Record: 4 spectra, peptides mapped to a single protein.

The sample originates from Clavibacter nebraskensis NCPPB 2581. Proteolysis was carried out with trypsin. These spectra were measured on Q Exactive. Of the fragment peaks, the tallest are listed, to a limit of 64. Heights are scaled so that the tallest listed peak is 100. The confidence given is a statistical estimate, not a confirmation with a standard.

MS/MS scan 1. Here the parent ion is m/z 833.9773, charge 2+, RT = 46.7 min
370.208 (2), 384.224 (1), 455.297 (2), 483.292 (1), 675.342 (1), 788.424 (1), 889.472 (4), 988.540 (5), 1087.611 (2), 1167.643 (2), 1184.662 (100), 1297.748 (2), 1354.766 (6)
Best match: AVAAGIPVVTINSGIER (confident)
Ions assigned: y11 at 1184.662, y13 at 1354.766, y9 at 988.540, y8 at 889.472, y11-NH3 at 1167.643, y10 at 1087.611, b5 at 370.208, y12 at 1297.748, a6 at 455.297, y7 at 788.424, b6 at 483.292, y6 at 675.342

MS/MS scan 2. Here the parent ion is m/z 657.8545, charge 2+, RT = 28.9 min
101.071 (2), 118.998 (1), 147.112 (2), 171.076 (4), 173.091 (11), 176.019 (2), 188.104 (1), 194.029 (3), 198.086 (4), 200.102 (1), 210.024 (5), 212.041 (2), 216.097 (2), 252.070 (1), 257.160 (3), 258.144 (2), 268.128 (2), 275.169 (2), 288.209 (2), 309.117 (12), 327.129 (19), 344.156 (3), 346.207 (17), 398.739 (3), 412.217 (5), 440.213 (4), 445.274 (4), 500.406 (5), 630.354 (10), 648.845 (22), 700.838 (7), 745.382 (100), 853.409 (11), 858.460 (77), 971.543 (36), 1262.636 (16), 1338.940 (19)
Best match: QSQLIDNAVAQK (confident)
Ions assigned: y7 at 745.382, y8 at 858.460, y9 at 971.543, prec-H2O++ at 648.845, b3-NH3 at 327.129, y3 at 346.207, b8-NH3 at 853.409, y6 at 630.354, b2-H2O at 198.086, y4 at 445.274, b4-NH3 at 440.213, b3 at 344.156, y2-H2O at 257.160, y2-NH3 at 258.144, a1 at 101.071, b2 at 216.097, y1 at 147.112, y2 at 275.169, a2 at 188.104, internal AQ at 200.102

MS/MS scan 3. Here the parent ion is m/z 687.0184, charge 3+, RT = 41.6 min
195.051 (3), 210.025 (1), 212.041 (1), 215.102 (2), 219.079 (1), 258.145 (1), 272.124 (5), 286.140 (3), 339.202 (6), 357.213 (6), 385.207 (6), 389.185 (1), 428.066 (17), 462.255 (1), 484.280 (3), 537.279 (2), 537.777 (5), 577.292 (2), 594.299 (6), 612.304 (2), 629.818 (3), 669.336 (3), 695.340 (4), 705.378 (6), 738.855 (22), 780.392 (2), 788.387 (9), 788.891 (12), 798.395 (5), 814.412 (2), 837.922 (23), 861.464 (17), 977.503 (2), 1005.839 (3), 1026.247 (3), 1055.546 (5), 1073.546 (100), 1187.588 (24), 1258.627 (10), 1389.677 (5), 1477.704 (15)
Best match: VDGIVVSMANPDGVKDSVEK (confident)
Ions assigned: y10 at 1073.546, y11 at 1187.588, y16++ at 837.922, y14++ at 738.855, y8 at 861.464, y15++ 13C at 788.891, y12 at 1258.627, y15++ at 788.387, y6 at 705.378, y11++ at 594.299, y3-H2O at 357.213, b4 at 385.207, b3 at 272.124, y10-H2O at 1055.546, y13 at 1389.677, y13++ at 695.340, y12++ at 629.818, internal DGI at 286.140, b5 at 484.280, y10++ at 537.279, b2 at 215.102, y2-H2O at 258.145, y4 at 462.255, internal VSMA at 389.185, internal SM at 219.079

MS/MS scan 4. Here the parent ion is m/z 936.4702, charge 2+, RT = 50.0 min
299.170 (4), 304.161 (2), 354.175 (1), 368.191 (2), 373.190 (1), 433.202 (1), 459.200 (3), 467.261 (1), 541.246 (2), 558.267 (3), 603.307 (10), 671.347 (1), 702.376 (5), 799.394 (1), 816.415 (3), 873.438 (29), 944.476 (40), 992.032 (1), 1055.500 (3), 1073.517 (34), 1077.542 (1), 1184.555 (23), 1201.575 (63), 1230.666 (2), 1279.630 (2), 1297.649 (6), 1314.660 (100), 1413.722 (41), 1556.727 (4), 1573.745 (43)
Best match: NALC[Carbamidomethyl]VIQEAGNVGLEER (confident)
Ions assigned: y12 at 1314.660, y11 at 1201.575, y14 at 1573.745, y13 at 1413.722, y9 at 944.476, y10 at 1073.517, y8 at 873.438, y11-NH3 at 1184.555, y5 at 603.307, y6 at 702.376, y14-NH3 at 1556.727, b3 at 299.170, y7 at 816.415, b5 at 558.267, y10-H2O at 1055.500, b4 at 459.200, y2 at 304.161, b5-NH3 at 541.246, y7-NH3 at 799.394, y3 at 433.202, internal LC[Carbamidomethyl]V at 373.190, b6 at 671.347

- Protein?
  Sugar ABC transporter, substrate-binding protein (CMN_00748, A0AAI9EIB1).

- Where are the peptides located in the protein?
  QSQLIDNAVAQK (86-97), VDGIVVSMANPDGVKDSVEK (98-117), AVAAGIPVVTINSGIER (118-134), NALCVIQEAGNVGLEER (166-182).

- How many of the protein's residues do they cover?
  The peptides cover 66 of the 325 residues, i.e. 20%.